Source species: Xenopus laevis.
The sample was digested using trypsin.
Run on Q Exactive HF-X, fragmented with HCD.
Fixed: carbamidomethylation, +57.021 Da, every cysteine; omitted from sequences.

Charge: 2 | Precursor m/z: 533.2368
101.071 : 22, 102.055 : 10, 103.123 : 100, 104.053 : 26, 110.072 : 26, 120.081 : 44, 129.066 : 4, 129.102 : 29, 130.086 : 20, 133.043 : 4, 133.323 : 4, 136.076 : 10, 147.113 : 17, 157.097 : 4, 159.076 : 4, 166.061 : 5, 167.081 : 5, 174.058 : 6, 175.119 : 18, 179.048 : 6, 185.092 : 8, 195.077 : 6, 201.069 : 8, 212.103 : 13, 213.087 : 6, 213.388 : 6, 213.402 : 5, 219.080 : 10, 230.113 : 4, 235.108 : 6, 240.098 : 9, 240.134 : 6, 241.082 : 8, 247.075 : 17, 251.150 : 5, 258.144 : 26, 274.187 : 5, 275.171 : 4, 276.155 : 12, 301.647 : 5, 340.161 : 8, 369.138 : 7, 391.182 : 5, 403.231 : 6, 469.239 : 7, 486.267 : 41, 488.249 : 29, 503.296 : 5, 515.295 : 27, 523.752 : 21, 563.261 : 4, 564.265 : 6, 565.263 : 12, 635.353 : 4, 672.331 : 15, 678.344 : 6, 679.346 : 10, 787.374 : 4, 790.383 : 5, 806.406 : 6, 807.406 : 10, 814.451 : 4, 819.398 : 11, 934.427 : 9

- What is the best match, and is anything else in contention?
  - MDFGEPNQK - 0.99

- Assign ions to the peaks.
  y1: 147.11
y2: 275.17
y4: 486.27
y6: 672.33
y7: 819.40
y8: 934.43
b2: 247.08
y1-H2O: 129.10
y1-NH3: 130.09
y2-NH3: 258.14
y4-NH3: 469.24
a2: 219.08
int. PNQ: 340.16
immonium Q: 101.07
immonium E: 102.06
immonium M: 104.05
immonium F: 120.08

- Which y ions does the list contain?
  y1, y2, y4, y6, y7 and y8.

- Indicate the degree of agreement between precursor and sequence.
  A theoretical m/z of 533.2371 puts the error at -0.6 ppm.

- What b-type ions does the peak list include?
  b2.

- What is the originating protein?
  Fibrillar collagen NC1 domain-containing protein (XELAEV_18042426mg, A0A974H606), residues 1853 to 1861; it is shared, with other genes numbering 1.